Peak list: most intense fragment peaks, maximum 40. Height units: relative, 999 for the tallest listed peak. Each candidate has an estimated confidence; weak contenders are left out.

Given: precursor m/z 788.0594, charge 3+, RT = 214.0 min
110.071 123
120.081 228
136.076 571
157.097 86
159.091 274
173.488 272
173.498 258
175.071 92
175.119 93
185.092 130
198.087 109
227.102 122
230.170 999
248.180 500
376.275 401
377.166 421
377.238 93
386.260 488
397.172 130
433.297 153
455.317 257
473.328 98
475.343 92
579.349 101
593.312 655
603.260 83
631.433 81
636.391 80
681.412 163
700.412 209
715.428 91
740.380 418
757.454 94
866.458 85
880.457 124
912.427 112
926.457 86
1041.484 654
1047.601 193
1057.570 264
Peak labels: 377.166 y4, 603.260 y6, 1057.570 y8, 377.238 b1, 593.312 b3, 740.380 b4, 926.457 b5, 1041.484 b6, 880.457 b10^2, 175.071 y2-H2O, 157.097 int(PS-CO), 185.092 int(PS), 227.102 int(PE), 455.317 int(PK[TMT6plex]), 681.412 int(PK[TMT6plex]PE), 120.081 immonium F, 136.076 immonium Y, 159.091 immonium W, 230.170 cleaved tag
First choice: [TMT6plex]-FTDFWDYTPK[TMT6plex]PEPSSS
How sure: 99%
Modified residues: a TMT 6/10/11-plex tag on the N-terminus and a TMT 6/10/11-plex tag on K10 | Molecular formula: C105[13C]8H158N20[15N]2O33 | Matched intensity: 60% | Bond coverage: 8 of 15 | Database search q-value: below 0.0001 | Protein's organism: Sus scrofa

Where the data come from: The sample is from Sus scrofa domesticus. Protein digestion was performed with trypsin. For these measurements the instrument was Orbitrap Fusion and fragmentation was done by HCD.